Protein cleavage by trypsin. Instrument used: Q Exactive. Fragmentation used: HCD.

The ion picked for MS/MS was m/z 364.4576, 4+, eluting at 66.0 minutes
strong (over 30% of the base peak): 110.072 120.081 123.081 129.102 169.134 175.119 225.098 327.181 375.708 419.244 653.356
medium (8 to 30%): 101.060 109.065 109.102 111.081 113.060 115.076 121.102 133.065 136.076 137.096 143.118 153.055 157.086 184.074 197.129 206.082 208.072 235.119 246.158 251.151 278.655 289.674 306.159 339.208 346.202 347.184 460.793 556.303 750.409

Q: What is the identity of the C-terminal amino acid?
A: That is arginine (R).

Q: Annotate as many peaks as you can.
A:
175.119: y1 +R
306.159: y2 +M
419.244: y3 +L
556.303: y4 +H
278.655: y4^2
653.356: y5 +P
327.181: y5^2
750.409: y6 +P
375.708: y6^2
225.098: b2 +SH
169.134: int PV-CO
197.129: int PV
235.119: int PH
251.151: int HL
110.072: immonium H

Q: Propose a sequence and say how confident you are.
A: SHGKPVVPPHLMR (secure, 99%)

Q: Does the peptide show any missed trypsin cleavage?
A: No site was missed.

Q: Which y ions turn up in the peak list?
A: y1, y2, y3, y4, y5 and y6.